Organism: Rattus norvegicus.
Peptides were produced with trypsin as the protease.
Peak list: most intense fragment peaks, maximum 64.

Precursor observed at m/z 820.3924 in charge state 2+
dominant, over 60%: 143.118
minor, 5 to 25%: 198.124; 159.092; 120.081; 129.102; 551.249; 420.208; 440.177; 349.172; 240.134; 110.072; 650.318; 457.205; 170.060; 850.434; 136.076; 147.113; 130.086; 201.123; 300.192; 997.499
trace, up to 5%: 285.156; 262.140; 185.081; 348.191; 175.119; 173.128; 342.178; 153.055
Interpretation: [Carbamidomethyl]-LNGDWFSIVMASDK [0.70]
Measured neutral mass: 1638.770 Da
Interpreted peaks:
120.081,immonium F
129.102,y1-H2O+
130.086,y1-NH3+
143.118,a1+
147.113,y1+
159.092,immonium W
173.128,int. SI-CO
201.123,int. SI
262.140,y2+
285.156,b2+
300.192,int. SIV
342.178,b3+
348.191,int. FSI
349.172,y3+
420.208,y4+
440.177,b4-NH3+
457.205,b4+
551.249,y5+
650.318,y6+
850.434,y8+
997.499,y9+